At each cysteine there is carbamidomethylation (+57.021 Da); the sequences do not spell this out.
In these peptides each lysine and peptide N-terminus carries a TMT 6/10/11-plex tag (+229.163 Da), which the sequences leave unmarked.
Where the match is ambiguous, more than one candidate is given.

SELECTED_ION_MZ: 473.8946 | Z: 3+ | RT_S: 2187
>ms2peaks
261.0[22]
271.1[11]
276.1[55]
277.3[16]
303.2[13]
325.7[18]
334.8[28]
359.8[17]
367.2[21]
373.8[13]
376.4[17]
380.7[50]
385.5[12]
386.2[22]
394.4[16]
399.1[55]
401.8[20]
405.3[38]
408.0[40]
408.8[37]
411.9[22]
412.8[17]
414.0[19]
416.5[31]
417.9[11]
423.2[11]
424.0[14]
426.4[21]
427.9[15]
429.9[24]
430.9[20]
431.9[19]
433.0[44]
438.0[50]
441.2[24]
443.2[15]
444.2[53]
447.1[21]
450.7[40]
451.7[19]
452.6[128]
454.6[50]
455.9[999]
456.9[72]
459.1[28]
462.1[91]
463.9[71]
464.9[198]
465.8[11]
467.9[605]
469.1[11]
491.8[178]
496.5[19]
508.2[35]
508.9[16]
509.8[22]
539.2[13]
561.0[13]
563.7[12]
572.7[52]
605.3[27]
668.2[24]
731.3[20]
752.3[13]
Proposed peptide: HATEM(+15.99)EAETR
Confidence in the match: 0.95
Molecular formula: C54[13C]4H95N16[15N]O22S; Error: -3.0 ppm; Intensity explained: 28%; Bonds covered: 6 of 9; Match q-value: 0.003; Protein match: Nuclear mitotic apparatus protein 1 (Numa1, F1LW91); Location: 729-738; Observed mass: 1418.662 Da; Residues the ladder does not order: E4-M5, E6-A7, T9-R10
Peaks accounted for: 276.1 (y2) | 367.2 (b1) | 405.3 (y3) | 441.2 (y7(2+)) | 467.9 (prec-H2O(3+)) | 491.8 (y8(2+)) | 508.2 (b7(2+)) | 572.7 (b8(2+)) | 605.3 (y5)

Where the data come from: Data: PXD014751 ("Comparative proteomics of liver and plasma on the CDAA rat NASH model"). Sample from Rattus norvegicus. Protease: trypsin. Mass spectrometer Orbitrap Fusion Lumos, fragmentation CID. MS2 resolution: low (0.5 m/z tolerance).